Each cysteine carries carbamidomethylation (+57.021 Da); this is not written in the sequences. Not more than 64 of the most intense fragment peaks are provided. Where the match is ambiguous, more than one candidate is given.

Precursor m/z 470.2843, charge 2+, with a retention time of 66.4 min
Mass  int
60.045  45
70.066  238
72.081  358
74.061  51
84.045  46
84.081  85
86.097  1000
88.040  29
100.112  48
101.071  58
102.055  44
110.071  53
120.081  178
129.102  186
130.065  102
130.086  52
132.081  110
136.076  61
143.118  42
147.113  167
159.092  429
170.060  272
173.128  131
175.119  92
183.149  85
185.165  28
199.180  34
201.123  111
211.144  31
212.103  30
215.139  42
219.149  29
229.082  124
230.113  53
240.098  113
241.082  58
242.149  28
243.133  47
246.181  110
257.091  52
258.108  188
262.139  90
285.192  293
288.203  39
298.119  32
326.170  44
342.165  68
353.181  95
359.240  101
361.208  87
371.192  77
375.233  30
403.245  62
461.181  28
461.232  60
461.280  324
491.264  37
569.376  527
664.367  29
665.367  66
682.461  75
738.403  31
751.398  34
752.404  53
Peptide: QEIPIALR
Confidence: 0.99
Runners-up: -
PTMs: none
Theoretical neutral mass: 938.5549 Da
Error: -0.9 ppm
Explained intensity: 50%
Cleavages seen: 5 of 7
Source protein: Isochorismatase-like domain-containing protein (CNAG_02427, J9VLS2)
Residues: 145-152
Protein's organism: Cryptococcus neoformans
Measured neutral mass: 938.554 Da
What each peak is:
P immonium 70.066
E-H2O immonium 84.045
L/I immonium 86.097
a1 101.071
E immonium 102.055
y1 175.119
int. IP-CO 183.149
int. IP 211.144
int. EI-CO 215.139
a2 230.113
b2-H2O 240.098
b2-NH3 241.082
int. EI 243.133
b2 258.108
y5++ 285.192
y2 288.203
b3-H2O 353.181
y3 359.240
b3 371.192
precursor-H2O++ 461.280
y5 569.376
y6 682.461

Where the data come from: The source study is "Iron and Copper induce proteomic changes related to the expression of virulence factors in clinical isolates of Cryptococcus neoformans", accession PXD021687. The sample was prepared from Cryptococcus neoformans VNI. The sample: strain: clinical isolate 2807 (VNI); material: cytoplasmic protein extract of yeast cells; medium: minimal medium. The protein sample was treated with trypsin for digestion. Instrument | Q Exactive HF.